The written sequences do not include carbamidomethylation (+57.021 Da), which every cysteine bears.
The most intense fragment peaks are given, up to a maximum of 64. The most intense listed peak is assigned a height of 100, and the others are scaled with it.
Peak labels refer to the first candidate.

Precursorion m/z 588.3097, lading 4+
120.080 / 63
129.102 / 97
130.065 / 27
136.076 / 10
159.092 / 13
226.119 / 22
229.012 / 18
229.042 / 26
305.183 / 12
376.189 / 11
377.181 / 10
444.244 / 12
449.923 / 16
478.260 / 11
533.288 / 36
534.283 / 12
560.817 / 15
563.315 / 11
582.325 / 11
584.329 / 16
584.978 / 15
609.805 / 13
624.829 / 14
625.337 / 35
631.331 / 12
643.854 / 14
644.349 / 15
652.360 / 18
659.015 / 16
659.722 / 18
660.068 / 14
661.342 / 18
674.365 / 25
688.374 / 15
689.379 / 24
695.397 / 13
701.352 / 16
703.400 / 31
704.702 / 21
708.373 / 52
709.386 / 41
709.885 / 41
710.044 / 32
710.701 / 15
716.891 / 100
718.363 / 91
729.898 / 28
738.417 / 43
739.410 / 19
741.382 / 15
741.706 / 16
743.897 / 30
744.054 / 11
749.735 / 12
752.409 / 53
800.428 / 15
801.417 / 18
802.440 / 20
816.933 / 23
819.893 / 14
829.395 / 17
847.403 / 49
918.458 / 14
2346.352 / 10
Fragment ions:
y4 377.181
y5 533.288
y6 661.342
y7 718.363
y8 847.403
y9 918.458
y15²⁺ 819.893
y21³⁺ 741.382
b12²⁺ 688.374
b13²⁺ 716.891
b13³⁺ 478.260
b14²⁺ 752.409
b15²⁺ 816.933
b20³⁺ 710.044
y8-H2O 829.395
b6-NH3 582.325
b13-NH3²⁺ 708.373
b14-NH3²⁺ 743.897
immonium F 120.080
immonium W 159.092
Best hit: KGRGLSLSRFSWGAEGQRPGFG [probable]
Modified residues: none; Chemical formula: C104H160N34O29; Theoretical neutral mass: 2349.2090 Da; Precursor error: +0.3 ppm; Intensity explained: 42%; Bonds covered: 10 of 21; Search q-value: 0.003; Neutral mass: 2349.210 Da; Order taken from the database: G2-L7, S8-W12, P19-G20, F21-G22

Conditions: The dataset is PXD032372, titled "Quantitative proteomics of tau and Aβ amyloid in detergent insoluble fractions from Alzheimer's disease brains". Species: Homo sapiens. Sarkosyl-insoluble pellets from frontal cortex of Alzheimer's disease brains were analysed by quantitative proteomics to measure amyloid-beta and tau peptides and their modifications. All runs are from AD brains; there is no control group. The sample: material: frontal cortex; clinical group: Alzheimer's disease. The protein sample was treated with Lys-N for digestion. Acquisition: HCD on Orbitrap Eclipse.